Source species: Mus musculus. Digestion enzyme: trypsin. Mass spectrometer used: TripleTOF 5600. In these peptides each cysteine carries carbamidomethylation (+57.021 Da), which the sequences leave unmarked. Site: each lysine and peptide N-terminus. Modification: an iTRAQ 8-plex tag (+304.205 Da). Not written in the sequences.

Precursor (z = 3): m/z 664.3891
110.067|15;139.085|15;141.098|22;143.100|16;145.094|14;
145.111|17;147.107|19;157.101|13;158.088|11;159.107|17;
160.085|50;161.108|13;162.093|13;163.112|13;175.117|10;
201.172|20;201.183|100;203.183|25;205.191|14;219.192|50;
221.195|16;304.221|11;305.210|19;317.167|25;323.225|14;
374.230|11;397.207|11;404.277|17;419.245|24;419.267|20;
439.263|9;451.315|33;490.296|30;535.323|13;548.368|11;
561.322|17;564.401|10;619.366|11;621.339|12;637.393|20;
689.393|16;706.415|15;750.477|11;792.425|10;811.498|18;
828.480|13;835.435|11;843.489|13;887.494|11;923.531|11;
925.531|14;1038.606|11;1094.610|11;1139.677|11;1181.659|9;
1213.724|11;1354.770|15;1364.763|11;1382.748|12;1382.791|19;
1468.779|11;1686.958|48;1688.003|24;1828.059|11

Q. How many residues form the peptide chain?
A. Length: 12 residues.

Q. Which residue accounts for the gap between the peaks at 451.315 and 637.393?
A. The interval measures 186.078 and matches tryptophan (W), residue mass 186.079.

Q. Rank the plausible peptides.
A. NAAQRPLGELWK, 0.98

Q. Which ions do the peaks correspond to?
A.
451.315 → y1
637.393 → y2
750.477 → y3
419.245 → b1
490.296 → b2
561.322 → b3
689.393 → b4
621.339 → b9^2
1354.770 → b10
925.531 → b6-NH3
1038.606 → b7-NH3
1094.610 → b8-H2O
305.210 → intact tag